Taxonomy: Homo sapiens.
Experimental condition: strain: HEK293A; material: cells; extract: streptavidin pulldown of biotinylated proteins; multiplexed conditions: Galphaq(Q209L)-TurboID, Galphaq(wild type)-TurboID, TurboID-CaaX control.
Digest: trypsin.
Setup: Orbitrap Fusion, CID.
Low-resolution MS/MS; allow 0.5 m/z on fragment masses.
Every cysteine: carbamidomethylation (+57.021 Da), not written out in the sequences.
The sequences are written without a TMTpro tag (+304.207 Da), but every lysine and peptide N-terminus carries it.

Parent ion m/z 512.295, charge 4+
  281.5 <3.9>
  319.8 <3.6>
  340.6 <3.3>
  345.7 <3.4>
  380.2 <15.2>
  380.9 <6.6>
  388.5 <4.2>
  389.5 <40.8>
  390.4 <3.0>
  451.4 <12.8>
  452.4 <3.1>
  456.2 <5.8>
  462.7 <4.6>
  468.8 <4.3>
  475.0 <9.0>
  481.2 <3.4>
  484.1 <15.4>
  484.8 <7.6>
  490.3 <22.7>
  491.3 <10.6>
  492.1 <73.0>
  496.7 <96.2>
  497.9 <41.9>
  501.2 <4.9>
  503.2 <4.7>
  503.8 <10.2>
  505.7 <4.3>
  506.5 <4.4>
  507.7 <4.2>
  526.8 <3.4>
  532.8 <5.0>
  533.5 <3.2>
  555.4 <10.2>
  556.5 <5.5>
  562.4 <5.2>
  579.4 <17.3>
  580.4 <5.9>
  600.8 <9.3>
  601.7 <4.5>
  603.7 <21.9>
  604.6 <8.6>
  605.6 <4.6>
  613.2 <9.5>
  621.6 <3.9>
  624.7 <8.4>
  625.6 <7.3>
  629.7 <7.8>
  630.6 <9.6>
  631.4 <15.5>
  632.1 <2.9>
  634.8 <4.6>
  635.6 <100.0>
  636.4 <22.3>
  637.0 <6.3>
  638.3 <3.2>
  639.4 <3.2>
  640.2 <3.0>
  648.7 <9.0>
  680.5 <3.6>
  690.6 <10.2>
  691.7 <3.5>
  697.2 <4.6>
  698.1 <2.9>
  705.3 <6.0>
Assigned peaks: y(4)++ at 389.5, y(1) at 451.4, y(1) isotope at 452.4, b(10)+++ at 490.3, y(2) at 579.4, y(2) isotope at 580.4, y(8)++ at 613.2, b(8)++ at 635.6, b(2) at 638.3, y(9)++ at 648.7, y(3) at 680.5
Putative peptide: WM[Oxidation]LAGRPHPTQK
Probability: 0.98
Alternatives: -
Modified residues: oxidation on M2
Explained intensity: 29%
Bonds covered: 7 of 11
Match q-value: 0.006
Source protein: Acetyl-CoA carboxylase 1 (ACACA, Q13085)
Residues: 1936-1947
Organism: Homo sapiens
Measured neutral mass: 2045.151 Da
Order not shown by the fragments: W1-M2, G5-H8